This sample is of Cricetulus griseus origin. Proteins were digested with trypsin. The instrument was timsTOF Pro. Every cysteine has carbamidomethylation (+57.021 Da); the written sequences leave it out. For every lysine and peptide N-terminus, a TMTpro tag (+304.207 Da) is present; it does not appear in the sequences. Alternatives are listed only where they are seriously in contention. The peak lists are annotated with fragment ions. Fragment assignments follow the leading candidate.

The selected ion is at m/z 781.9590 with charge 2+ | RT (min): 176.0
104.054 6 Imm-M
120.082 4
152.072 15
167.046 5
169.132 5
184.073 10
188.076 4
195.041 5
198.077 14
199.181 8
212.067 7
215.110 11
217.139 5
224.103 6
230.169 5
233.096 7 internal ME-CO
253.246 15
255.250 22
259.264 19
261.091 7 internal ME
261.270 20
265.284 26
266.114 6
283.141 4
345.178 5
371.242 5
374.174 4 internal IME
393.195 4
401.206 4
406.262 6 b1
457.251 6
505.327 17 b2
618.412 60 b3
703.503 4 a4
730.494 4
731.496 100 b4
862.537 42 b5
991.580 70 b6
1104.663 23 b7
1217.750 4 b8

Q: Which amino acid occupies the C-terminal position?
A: V, valine.

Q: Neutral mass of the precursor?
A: The calculation (m/z − 1.00728) × 2 returns 1561.903 Da.

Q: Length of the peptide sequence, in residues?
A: 11 residues.

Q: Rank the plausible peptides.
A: TVLIMELINNV [99%]